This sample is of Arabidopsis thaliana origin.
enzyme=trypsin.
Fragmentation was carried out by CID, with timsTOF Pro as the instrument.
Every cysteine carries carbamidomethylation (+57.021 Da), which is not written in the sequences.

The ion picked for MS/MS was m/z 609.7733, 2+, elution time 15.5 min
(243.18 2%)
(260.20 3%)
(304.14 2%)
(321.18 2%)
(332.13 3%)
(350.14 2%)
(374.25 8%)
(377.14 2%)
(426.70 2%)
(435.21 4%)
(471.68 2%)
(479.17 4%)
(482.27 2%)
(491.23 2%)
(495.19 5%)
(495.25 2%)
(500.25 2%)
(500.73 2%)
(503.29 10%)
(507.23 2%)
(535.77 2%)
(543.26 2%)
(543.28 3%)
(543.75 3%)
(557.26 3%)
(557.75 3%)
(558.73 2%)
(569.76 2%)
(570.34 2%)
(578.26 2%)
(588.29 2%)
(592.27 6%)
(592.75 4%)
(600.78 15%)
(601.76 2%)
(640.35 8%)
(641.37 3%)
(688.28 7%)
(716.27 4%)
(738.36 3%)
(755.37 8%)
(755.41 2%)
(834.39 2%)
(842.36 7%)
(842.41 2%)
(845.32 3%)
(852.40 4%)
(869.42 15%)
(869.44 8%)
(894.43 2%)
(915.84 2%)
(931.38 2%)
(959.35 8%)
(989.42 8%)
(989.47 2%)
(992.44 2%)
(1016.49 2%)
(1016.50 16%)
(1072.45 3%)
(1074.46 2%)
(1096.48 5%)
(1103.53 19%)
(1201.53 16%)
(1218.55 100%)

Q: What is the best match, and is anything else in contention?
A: DSFNDHENLK (0.99)

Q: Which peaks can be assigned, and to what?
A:
1218.55  prec
1103.53  y9
600.78  prec-H2O(2+)
869.42  y7
503.29  y4
640.35  y5
959.35  b8
755.37  y6
374.25  y3
435.21  y7(2+)
852.40  y7-NH3
716.27  b6
332.13  b3-H2O
845.32  b7
1072.45  b9
260.20  y2
738.36  y6-NH3
543.75  y9-NH3(2+)
350.14  b3
471.68  b8-NH3(2+)
426.70  y7-NH3(2+)
1016.49  y8
543.26  y9-H2O(2+)

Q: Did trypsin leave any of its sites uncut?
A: The peptide contains none.

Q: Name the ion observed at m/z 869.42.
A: m/z 869.42 = y7; the last 7 residues (NDHENLK), charge 1+.

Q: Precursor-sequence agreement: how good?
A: The calculated value is m/z 609.7729, and the resulting error is +0.6 ppm.